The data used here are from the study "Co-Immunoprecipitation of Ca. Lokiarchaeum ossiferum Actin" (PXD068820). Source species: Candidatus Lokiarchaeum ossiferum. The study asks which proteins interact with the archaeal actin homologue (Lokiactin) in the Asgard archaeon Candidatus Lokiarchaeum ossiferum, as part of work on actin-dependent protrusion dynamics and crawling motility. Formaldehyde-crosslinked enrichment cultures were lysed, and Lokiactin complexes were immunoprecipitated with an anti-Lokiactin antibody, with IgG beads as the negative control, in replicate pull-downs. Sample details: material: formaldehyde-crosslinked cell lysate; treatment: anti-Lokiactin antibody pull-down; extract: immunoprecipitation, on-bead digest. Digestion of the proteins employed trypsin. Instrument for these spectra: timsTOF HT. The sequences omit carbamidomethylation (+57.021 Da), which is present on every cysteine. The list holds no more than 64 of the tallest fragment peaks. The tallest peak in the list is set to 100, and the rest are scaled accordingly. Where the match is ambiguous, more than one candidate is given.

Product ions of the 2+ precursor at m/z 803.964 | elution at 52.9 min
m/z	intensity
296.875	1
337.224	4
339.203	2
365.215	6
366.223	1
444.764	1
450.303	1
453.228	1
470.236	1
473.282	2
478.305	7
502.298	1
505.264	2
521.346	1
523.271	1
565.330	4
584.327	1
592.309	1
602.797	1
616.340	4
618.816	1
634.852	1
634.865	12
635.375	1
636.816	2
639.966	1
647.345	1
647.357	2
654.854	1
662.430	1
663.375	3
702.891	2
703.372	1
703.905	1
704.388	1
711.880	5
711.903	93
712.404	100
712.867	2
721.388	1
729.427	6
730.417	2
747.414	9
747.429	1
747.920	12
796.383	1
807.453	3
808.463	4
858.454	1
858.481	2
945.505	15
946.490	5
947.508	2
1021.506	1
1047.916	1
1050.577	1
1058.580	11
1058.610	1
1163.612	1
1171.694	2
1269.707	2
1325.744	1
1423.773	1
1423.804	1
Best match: IAPGPIISELNQNLK (prob. 0.99)
Modified residues: none
Elemental formula: C72H123N19O22
Theoretical neutral mass: 1605.9090 Da
Cleavages seen: 10 of 14
Protein's organism: Candidatus Lokiarchaeum
Observed mass: 1605.913 Da
Order taken from the database: P5-I6, Q12-K15
What each peak is:
296.875	1	unknown
337.224	4	unknown
339.203	2	b4
365.215	6	unknown
366.223	1	unknown
444.764	1	unknown
450.303	1	unknown
453.228	1	unknown
470.236	1	internal-LNQN
473.282	2	unknown
478.305	7	internal-PGPII
502.298	1	y4
505.264	2	unknown
521.346	1	unknown
523.271	1	unknown
565.330	4	unknown
584.327	1	unknown
592.309	1	unknown
602.797	1	unknown
616.340	4	y5
618.816	1	unknown
634.852	1	unknown
634.865	12	y11++
635.375	1	unknown
636.816	2	unknown
639.966	1	unknown
647.345	1	unknown
647.357	2	unknown
654.854	1	y12-NH3++
662.430	1	b7
663.375	3	y12++
702.891	2	y13-H2O++
703.372	1	unknown
703.905	1	unknown
704.388	1	unknown
711.880	5	unknown
711.903	93	y13++
712.404	100	y6-NH3
712.867	2	unknown
721.388	1	unknown
729.427	6	y6
730.417	2	unknown
747.414	9	y14++
747.429	1	unknown
747.920	12	y14++ isotope
796.383	1	unknown
807.453	3	unknown
808.463	4	unknown
858.454	1	unknown
858.481	2	y7
945.505	15	y8
946.490	5	unknown
947.508	2	unknown
1021.506	1	unknown
1047.916	1	unknown
1050.577	1	unknown
1058.580	11	y9
1058.610	1	unknown
1163.612	1	unknown
1171.694	2	unknown
1269.707	2	unknown
1325.744	1	y12
1423.773	1	unknown
1423.804	1	unknown